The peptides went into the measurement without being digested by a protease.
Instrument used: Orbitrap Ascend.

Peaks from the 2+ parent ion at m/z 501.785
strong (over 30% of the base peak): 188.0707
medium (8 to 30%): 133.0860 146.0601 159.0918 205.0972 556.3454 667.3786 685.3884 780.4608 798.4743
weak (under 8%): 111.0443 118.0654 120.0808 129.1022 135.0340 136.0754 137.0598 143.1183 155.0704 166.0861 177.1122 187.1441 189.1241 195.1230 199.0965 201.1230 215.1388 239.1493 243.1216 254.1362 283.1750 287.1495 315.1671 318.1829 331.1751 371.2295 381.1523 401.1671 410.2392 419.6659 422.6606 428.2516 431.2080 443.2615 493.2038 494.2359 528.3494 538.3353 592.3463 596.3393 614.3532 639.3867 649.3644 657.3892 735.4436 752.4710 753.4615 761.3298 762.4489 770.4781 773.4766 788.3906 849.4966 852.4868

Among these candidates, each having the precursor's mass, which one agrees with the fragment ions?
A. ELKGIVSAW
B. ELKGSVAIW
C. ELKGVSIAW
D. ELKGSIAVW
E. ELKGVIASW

Answer: B
b and y ions with a match: 4 for A, 7 for B, 5 for C, 4 for D and 4 for E.

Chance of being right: 99%
Labelled peaks: imm W at 159.0918 | y1+ at 205.0972 | a2+ at 215.1388 | int(GSVA) at 315.1671 | y2+ at 318.1829 | b3+ at 371.2295 | b4-H2O+ at 410.2392 | b4+ at 428.2516 | b6-H2O+ at 596.3393 | b6+ at 614.3532 | b7-H2O+ at 667.3786 | b7+ at 685.3884 | a8+ at 770.4781 | b8-H2O+ at 780.4608 | b8+ at 798.4743